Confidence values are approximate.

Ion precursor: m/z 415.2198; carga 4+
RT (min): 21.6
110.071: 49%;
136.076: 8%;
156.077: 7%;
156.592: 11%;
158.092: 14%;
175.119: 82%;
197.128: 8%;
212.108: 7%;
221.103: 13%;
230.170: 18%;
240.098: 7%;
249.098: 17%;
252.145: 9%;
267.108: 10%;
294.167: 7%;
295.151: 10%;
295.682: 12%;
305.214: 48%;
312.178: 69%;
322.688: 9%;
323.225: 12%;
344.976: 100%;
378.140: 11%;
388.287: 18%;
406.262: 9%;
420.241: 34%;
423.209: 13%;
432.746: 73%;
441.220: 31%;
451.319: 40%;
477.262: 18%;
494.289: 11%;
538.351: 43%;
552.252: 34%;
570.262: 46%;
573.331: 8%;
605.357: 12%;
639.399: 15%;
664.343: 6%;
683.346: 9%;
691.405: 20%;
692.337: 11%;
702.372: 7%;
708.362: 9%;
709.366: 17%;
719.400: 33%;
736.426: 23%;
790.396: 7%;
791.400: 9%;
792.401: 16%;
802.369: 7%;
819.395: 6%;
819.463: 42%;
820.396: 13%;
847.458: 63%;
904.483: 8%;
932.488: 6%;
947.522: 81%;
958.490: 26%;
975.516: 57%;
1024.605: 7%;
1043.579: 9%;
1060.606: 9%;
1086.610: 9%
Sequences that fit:
1) [+304.2071]-EREQQIEEHR - 99%
Molecular formula: C62[13C]7H113N21[15N]2O24
Monoisotopic mass: 1656.8504 Da
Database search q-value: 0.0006
Protein match: Drebrin (Dbn1, Q9QXS6)
Protein positions: 227-236
Residues the ladder does not order: E1-R2
Interpreted peaks:
110.071: 49% [imm(H)];
136.076: 8% [n/a];
156.077: 7% [n/a];
156.592: 11% [y2(2+)];
158.092: 14% [y1-17];
175.119: 82% [y1];
197.128: 8% [n/a];
212.108: 7% [y3-18(2+)];
221.103: 13% [n/a];
230.170: 18% [n/a];
240.098: 7% [n/a];
249.098: 17% [int(EH-18)];
252.145: 9% [n/a];
267.108: 10% [int(EH)];
294.167: 7% [y2-18];
295.151: 10% [y2-17];
295.682: 12% [b2(2+)];
305.214: 48% [cleaved tag];
312.178: 69% [y2];
322.688: 9% [n/a];
323.225: 12% [n/a];
344.976: 100% [n/a];
378.140: 11% [n/a];
388.287: 18% [n/a];
406.262: 9% [a1];
420.241: 34% [n/a];
423.209: 13% [y3-18];
432.746: 73% [n/a];
441.220: 31% [y3];
451.319: 40% [n/a];
477.262: 18% [n/a];
494.289: 11% [n/a];
538.351: 43% [n/a];
552.252: 34% [y4-18];
570.262: 46% [y4];
573.331: 8% [b2-17];
605.357: 12% [n/a];
639.399: 15% [n/a];
664.343: 6% [n/a];
683.346: 9% [y5];
691.405: 20% [a3];
692.337: 11% [n/a];
702.372: 7% [b3-17];
708.362: 9% [n/a];
709.366: 17% [n/a];
719.400: 33% [b3];
736.426: 23% [n/a];
790.396: 7% [n/a];
791.400: 9% [n/a];
792.401: 16% [n/a];
802.369: 7% [n/a];
819.395: 6% [n/a];
819.463: 42% [a4];
820.396: 13% [n/a];
847.458: 63% [b4];
904.483: 8% [n/a];
932.488: 6% [n/a];
947.522: 81% [a5];
958.490: 26% [b5-17];
975.516: 57% [b5];
1024.605: 7% [n/a];
1043.579: 9% [n/a];
1060.606: 9% [n/a];
1086.610: 9% [n/a]

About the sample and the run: The sample was taken from Mus musculus. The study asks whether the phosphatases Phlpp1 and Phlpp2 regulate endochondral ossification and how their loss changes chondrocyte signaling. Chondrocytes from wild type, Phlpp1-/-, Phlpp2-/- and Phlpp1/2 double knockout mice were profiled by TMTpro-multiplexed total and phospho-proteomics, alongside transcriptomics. Protease used: trypsin. Data were collected on Orbitrap Fusion Lumos.